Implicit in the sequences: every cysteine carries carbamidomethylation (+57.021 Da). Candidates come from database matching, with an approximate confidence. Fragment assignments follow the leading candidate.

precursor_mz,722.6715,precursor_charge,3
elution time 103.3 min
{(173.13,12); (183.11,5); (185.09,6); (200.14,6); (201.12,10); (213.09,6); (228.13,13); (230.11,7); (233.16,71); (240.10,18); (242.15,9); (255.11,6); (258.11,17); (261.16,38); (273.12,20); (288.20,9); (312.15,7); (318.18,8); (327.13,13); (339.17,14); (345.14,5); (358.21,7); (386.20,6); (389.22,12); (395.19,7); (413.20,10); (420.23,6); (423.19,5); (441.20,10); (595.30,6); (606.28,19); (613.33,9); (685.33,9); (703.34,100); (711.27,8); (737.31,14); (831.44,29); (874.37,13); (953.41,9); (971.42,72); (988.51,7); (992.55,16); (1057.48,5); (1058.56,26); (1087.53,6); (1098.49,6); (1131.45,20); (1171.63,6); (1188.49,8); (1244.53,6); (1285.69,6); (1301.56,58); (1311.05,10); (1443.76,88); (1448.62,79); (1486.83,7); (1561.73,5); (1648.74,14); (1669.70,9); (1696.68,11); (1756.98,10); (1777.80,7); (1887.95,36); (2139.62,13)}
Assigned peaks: y5 at 606.28 | y6 at 737.31 | y7 at 874.37 | y8 at 971.42 | y9 at 1131.45 | y10 at 1244.53 | y11 at 1301.56 | y12 at 1448.62 | y13 at 1561.73 | y14 at 1648.74 | y15 at 1777.80 | b2 at 261.16 | b3 at 389.22 | b16++ at 953.41 | a2 at 233.16 | int. IFG at 318.18 | int. QES-H2O at 327.13 | int. QES at 345.14 | int. PHMTED at 711.27
Peptide candidates: {"FIQESIFGLCPHMTEDNK": "99%"}
PTMs: only the fixed ones | Calculated monoisotopic mass: 2164.9922 Da | Precursor mass error: +0.2 ppm | Protein: Protein disulfide-isomerase A3 (Pdia3, P11598) | Neutral mass: 2164.993 Da

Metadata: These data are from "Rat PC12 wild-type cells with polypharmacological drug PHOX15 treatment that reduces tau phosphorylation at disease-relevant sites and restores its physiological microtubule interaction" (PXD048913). The sample was obtained from Rattus norvegicus. Proteins were proteolysed with trypsin. Instrument of acquisition: Q Exactive.